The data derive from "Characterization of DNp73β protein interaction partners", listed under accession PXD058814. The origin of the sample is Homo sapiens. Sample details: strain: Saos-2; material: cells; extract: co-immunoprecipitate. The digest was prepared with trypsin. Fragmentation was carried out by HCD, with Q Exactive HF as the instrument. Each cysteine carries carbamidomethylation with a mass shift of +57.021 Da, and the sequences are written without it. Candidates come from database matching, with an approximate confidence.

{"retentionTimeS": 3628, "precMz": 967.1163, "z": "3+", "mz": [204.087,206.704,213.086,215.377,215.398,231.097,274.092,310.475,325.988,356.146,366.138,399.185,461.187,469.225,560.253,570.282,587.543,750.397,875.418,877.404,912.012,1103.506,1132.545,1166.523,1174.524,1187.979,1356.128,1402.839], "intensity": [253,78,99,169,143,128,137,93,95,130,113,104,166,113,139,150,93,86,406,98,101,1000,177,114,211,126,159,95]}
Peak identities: 875.418 (y9) | 1103.506 (y11) | 1174.524 (y12) | 231.097 (b2) | 461.187 (b4) | 560.253 (b5) | 877.404 (y18-NH3^2) | 213.086 (b2-H2O) | 356.146 (internal PEE) | 399.185 (internal PTEA) | 469.225 (internal PEEL)
Match: ETTEVPEELTPTPTEAAPMPETSEGAGK (prob. 60%)
Precursor neutral mass: 2898.327 Da